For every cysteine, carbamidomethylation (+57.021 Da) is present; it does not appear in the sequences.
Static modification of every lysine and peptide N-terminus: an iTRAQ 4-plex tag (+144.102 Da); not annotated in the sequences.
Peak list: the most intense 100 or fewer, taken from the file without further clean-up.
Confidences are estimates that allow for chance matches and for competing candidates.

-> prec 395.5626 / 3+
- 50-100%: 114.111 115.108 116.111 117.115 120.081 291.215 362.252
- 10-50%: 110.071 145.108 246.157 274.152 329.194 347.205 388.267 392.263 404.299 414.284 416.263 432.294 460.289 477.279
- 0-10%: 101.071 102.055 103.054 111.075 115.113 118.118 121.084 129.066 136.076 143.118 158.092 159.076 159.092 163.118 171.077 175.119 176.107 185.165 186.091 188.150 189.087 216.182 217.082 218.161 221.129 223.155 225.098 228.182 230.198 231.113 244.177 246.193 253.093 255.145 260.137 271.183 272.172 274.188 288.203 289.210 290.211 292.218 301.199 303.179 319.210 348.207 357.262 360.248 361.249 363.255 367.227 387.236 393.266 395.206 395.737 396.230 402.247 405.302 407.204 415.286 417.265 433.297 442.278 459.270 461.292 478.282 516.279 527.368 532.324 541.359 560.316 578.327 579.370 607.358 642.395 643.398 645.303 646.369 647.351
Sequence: TTIFTDAK (prob. 0.99)
Modified residues: only the fixed ones
Formula: C48[13C]6H89N11[15N]2O16
Mass error: -2.7 ppm
Share of listed intensity explained: 71%
Backbone bonds with an ion: 7 of 7
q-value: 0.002
What each peak is:
  114.111 tag reporter
  115.108 tag reporter
  115.113 tag reporter
  116.111 tag reporter
  117.115 tag reporter
  118.118 tag reporter isotope
  120.081 immonium F
  121.084 immonium F isotope
  145.108 tag ion
  189.087 internal TD-CO
  217.082 internal TD
  218.161 a(1)
  246.157 b(1)
  274.188 y(1)-NH3
  291.215 y(1)
  292.218 y(1) isotope
  319.210 a(2)
  329.194 b(2)-H2O
  347.205 b(2)
  348.207 b(2) isotope
  362.252 y(2)
  363.255 y(2) isotope
  432.294 a(3)
  433.297 a(3) isotope
  442.278 b(3)-H2O
  459.270 y(3)-H2O
  460.289 b(3)
  461.292 b(3) isotope
  477.279 y(3)
  478.282 y(3) isotope
  560.316 y(4)-H2O
  578.327 y(4)
  607.358 b(4)

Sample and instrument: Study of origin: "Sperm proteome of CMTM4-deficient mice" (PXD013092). Derived from Mus musculus. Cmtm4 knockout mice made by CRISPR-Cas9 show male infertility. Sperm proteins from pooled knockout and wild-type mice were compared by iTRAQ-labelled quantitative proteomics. Sample conditions: material: sperm; itraq mix: Cmtm4 knockout and wild type. enzyme=trypsin. The mass spectrometer was Q Exactive.